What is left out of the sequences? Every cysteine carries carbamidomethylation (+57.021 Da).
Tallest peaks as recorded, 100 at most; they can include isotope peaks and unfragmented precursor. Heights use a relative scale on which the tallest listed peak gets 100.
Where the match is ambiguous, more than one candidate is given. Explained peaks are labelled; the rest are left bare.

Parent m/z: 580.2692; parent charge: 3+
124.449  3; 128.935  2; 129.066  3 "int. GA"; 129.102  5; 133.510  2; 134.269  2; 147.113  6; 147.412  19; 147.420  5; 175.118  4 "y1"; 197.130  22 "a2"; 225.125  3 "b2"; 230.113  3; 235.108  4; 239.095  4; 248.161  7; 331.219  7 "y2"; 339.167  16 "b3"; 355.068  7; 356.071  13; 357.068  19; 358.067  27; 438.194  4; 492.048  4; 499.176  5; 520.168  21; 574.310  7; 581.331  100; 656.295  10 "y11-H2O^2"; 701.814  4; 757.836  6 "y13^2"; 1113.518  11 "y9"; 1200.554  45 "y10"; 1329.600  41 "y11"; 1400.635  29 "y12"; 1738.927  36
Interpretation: [Gln->pyro-Glu]-QINAESGAHCELDRR (secure)
Mods: cyclisation to pyroglutamate on the N-terminus
Theoretical neutral mass: 1737.7853 Da
Precursor error: +0.3 ppm
Bond coverage: 7 of 14
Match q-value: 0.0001
Source protein: Far upstream element-binding protein 3 isoform X1 (LOC113494229, A0A7E5VJ04)
Species: Trichoplusia ni
Residues whose order the peaks leave open: Q1-I2, G7-D13

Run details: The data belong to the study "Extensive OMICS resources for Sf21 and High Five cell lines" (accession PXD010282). Species listed for the study: Spodoptera frugiperda and Trichoplusia ni. Proteins were digested with trypsin. Multiply charged fragments may be listed at their singly charged m/z, since the data were charge-deconvoluted.